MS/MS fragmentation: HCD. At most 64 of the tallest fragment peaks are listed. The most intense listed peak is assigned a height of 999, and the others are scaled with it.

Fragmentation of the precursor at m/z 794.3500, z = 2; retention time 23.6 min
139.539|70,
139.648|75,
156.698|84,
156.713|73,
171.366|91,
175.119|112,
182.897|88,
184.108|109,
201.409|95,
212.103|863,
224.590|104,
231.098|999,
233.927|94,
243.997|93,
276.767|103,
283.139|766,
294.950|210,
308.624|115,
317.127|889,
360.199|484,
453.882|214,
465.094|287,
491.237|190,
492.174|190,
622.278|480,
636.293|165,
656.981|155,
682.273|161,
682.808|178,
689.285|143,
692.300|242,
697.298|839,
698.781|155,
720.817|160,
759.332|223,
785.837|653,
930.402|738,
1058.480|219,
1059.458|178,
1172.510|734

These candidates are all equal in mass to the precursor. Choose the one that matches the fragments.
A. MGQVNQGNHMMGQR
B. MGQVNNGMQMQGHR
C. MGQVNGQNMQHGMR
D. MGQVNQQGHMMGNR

Result: A, MGQVNQGNHMMGQR. Matched b and y ions by option: 10 for A, 5 for B, 6 for C and 6 for D.

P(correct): 99%
Fragment assignments: 175.119 (y(1)+), 317.127 (b(3)+), 360.199 (y(3)+), 491.237 (y(4)+), 622.278 (y(5)+), 636.293 (y(11)++), 697.298 (b(7)-H2O+), 698.781 (b(13)-NH3++), 759.332 (y(6)+), 785.837 (precursor-NH3++), 930.402 (y(8)+), 1058.480 (y(9)+), 1172.510 (y(10)+)